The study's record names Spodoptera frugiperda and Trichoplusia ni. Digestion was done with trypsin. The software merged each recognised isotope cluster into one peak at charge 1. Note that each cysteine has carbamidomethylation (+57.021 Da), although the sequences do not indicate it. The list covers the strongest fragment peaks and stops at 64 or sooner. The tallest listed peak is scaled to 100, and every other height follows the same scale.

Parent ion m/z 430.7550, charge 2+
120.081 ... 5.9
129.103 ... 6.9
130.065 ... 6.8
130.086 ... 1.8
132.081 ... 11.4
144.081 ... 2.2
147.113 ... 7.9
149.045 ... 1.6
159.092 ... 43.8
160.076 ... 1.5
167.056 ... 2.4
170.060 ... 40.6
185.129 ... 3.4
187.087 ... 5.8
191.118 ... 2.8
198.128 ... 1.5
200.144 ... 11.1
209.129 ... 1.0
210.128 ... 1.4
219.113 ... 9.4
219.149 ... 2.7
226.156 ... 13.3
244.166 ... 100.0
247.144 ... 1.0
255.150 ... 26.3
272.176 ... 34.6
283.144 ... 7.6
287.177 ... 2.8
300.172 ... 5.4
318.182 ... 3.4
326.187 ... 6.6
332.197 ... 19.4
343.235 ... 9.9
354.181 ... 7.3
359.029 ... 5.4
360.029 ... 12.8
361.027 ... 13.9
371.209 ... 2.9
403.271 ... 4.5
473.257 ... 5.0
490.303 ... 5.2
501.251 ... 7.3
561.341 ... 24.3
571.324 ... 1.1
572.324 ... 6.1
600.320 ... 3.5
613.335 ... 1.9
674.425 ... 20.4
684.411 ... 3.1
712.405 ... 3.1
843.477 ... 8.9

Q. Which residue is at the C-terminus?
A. Lysine, i.e. K.

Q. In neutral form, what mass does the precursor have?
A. Multiplying (m/z − 1.00728) by 2 gives a neutral mass of 859.495 Da.

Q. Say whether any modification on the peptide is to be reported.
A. None to report.

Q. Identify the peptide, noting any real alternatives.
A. WLAFVPK
Posterior probability: 0.99

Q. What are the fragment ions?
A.
- 244.166: y2
- 159.092: imm. W
- 272.176: a2
- 561.341: y5
- 674.425: y6
- 332.197: int LAF
- 226.156: y2-H2O
- 343.235: y3
- 219.113: int AF
- 147.113: y1
- 129.103: y1-H2O
- 120.081: imm. F
- 300.172: b2
- 490.303: y4
- 318.182: int AFV
- 185.129: int LA
- 371.209: b3
- 191.118: int AF-CO
- 219.149: int FV-CO
- 130.086: y1-NH3
- 247.144: int FV

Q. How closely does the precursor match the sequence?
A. Theoretical m/z = 430.7551, thus error = -0.2 ppm.

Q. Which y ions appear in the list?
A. y1, y2, y3, y4, y5 and y6.